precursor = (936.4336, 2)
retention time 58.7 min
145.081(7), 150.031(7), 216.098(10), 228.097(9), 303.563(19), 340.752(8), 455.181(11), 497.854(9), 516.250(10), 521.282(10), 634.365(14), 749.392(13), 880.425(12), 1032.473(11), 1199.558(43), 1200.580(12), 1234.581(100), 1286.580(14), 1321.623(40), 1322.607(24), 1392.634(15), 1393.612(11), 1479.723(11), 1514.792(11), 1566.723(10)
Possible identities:
1. ASFSSASPEQMDLAFQR (confidence 99%)
Modified residues: none
Formula: C80H122N22O28S
Backbone bonds with an ion: 8 of 16
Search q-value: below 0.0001
Species: Bos taurus
Neutral mass: 1870.853 Da
Residues the ladder does not order: A1-F3, P8-Q10, A14-R17
Identified fragments: 521.28 = y4, 634.37 = y5, 749.39 = y6, 880.43 = y7, 1234.58 = y10, 1321.62 = y11, 1392.63 = y12, 1566.72 = y14

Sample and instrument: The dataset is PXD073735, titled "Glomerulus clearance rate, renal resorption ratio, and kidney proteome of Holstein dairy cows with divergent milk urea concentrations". Organism: Bos taurus. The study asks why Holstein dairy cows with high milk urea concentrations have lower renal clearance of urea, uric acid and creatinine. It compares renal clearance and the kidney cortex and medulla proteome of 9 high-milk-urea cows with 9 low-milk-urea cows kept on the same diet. The sample: strain: German Holstein; material: kidney cortex and medulla; medium: total mixed ration, 15% crude protein. Proteins were cut into peptides with trypsin. Mass spectrometer used: Q Exactive HF.